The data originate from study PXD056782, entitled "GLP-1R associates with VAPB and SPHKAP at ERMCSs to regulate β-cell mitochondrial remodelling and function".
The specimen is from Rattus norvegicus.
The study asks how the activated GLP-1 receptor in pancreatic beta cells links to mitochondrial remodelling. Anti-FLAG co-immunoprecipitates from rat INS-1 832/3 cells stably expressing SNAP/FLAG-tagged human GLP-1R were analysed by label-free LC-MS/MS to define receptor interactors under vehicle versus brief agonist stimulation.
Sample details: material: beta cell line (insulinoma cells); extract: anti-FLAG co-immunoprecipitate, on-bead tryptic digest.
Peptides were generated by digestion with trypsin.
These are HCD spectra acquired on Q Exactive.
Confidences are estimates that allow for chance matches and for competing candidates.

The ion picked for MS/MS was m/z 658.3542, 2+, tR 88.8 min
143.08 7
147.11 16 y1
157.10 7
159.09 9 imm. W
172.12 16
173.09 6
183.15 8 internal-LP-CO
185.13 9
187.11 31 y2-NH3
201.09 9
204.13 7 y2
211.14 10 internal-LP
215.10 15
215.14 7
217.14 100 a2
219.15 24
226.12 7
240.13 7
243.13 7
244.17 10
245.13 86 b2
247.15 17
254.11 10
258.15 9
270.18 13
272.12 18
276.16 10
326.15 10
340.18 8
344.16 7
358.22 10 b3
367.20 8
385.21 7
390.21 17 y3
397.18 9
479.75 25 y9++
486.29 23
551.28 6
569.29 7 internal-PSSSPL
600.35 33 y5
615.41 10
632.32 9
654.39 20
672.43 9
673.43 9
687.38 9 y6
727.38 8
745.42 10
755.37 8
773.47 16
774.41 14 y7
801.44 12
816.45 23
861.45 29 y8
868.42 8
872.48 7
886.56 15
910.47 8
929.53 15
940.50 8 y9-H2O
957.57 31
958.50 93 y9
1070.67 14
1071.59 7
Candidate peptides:
* MLLPSSSPLWGK 0.90
Error: -5.1 ppm
Share of listed intensity explained: 49%
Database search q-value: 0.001
Precursor neutral mass: 1314.694 Da
Another precursor seems to contribute: EAALLALEENIK [z=2] - b2 201.09, b3 272.12, b4 385.21, y5 632.32, y7 816.45, y8 929.53